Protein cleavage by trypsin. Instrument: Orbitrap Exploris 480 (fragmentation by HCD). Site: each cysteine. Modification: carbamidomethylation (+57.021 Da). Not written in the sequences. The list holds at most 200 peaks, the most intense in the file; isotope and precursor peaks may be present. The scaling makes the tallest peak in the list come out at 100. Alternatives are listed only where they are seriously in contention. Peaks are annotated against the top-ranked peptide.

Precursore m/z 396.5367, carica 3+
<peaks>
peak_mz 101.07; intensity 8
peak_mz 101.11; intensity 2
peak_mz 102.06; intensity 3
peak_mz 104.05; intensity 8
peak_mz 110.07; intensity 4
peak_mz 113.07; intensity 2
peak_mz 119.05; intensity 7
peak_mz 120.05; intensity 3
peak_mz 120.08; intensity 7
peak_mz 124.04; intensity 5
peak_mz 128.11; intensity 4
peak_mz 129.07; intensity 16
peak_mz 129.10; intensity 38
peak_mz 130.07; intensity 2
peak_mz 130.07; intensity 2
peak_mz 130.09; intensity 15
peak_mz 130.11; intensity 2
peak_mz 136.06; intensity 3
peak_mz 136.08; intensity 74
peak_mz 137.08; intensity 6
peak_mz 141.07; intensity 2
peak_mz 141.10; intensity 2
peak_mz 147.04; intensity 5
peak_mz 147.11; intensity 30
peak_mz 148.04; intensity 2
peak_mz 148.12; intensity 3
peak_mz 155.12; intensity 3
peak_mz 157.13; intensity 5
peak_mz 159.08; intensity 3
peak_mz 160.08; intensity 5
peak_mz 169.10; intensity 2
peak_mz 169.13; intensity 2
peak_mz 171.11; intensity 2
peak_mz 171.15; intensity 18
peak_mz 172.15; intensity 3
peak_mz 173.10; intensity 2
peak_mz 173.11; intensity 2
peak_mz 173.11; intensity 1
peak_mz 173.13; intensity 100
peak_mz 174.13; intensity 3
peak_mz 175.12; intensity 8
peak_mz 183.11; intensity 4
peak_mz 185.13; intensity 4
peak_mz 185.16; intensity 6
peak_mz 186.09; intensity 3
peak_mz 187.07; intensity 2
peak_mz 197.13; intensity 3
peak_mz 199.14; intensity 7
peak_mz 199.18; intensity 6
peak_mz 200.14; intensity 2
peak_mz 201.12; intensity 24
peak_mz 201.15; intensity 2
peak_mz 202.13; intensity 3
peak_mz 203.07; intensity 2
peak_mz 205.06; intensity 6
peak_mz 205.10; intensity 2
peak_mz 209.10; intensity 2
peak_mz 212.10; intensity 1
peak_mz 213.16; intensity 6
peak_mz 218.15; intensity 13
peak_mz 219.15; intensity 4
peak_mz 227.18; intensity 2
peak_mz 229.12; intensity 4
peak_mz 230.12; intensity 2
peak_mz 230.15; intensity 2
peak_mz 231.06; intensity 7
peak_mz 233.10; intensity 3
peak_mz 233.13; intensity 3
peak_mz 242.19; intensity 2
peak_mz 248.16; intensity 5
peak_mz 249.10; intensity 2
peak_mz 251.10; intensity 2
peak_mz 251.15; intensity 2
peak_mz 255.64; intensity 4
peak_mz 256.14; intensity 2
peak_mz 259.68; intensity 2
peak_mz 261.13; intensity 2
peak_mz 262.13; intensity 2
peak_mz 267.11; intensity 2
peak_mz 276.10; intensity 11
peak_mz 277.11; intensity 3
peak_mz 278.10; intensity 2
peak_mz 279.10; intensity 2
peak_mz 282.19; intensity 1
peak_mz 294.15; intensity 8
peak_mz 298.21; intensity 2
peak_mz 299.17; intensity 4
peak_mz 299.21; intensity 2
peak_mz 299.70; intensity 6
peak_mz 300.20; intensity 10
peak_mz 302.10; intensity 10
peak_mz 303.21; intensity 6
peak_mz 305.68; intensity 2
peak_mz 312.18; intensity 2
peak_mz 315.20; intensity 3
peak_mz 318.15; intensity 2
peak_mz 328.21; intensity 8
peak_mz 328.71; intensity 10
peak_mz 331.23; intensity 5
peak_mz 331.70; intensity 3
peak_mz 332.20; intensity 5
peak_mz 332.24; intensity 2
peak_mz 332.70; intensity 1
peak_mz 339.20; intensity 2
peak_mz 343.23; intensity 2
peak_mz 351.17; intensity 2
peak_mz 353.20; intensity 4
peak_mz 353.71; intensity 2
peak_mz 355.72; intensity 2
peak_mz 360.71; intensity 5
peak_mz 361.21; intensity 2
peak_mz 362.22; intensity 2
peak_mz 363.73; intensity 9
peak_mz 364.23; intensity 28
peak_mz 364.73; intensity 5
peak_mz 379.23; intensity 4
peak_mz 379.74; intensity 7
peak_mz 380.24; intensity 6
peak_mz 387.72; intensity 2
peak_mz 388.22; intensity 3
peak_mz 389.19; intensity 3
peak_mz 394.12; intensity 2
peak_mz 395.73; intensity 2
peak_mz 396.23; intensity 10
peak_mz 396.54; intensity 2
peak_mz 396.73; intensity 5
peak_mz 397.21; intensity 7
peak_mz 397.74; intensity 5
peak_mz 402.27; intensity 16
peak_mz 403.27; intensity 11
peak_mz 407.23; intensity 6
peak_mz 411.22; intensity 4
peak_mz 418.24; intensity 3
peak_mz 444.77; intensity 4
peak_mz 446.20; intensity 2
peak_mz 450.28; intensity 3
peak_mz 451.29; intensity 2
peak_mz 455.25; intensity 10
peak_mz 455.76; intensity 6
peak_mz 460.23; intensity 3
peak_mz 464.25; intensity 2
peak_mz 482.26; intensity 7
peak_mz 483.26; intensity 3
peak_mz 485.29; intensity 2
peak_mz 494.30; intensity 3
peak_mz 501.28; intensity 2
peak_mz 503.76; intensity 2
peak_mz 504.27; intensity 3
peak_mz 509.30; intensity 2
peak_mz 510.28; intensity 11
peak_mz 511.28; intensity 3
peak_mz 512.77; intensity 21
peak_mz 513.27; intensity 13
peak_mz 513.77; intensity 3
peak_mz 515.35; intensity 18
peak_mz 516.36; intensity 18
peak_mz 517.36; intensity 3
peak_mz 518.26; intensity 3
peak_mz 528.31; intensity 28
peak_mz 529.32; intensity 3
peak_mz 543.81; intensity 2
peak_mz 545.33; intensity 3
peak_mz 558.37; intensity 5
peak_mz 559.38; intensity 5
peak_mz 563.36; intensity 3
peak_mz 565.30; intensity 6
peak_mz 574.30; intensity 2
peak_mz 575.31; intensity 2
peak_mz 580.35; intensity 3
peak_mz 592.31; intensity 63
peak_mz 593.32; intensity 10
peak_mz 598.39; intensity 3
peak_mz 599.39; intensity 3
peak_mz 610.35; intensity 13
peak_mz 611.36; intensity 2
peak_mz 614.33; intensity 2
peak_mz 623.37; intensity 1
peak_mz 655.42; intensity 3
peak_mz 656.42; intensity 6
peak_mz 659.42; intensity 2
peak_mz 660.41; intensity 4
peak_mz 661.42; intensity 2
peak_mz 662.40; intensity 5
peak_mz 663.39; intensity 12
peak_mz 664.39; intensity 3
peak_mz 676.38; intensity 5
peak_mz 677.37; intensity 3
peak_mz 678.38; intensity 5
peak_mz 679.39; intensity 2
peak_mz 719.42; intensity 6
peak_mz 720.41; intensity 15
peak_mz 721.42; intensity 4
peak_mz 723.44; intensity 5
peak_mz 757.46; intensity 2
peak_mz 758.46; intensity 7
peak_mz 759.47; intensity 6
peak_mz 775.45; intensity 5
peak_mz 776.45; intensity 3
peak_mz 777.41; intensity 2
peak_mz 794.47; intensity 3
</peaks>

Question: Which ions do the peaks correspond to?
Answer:
| m/z | ion |
|---|---|
| 101.11 | Imm-K |
| 129.10 | y1-H2O |
| 130.09 | y1-NH3 |
| 136.08 | Imm-Y |
| 137.08 | Imm-Y iso1 |
| 147.11 | y1 |
| 148.12 | y1 iso1 |
| 230.15 | y2-H2O |
| 248.16 | y2 |
| 251.10 | a2 |
| 305.68 | y5++ |
| 362.22 | y6++ |
| 389.19 | b7++ |
| 394.12 | b3 |
| 396.54 | parent+++ |
| 411.22 | y3 |
| 455.25 | y8++ |
| 455.76 | y8++ iso1 |
| 464.25 | y4-H2O |
| 482.26 | y4 |
| 483.26 | y4 iso1 |
| 503.76 | y9-H2O++ |
| 512.77 | y9++ |
| 513.27 | y9++ iso1 |
| 513.77 | y9++ iso2 |
| 610.35 | y5 |
| 611.36 | y5 iso1 |
| 723.44 | y6 |
| 794.47 | y7 |

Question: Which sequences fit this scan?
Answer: YDDAIKAYTK, probability 99%
Apparently also in the isolation window: AGM(ox)IALAK, charge 2, m/z 395.73; its peaks: b2 129.07, y2 218.15, b3 276.10, y3 331.23, y4 402.27, y5 515.35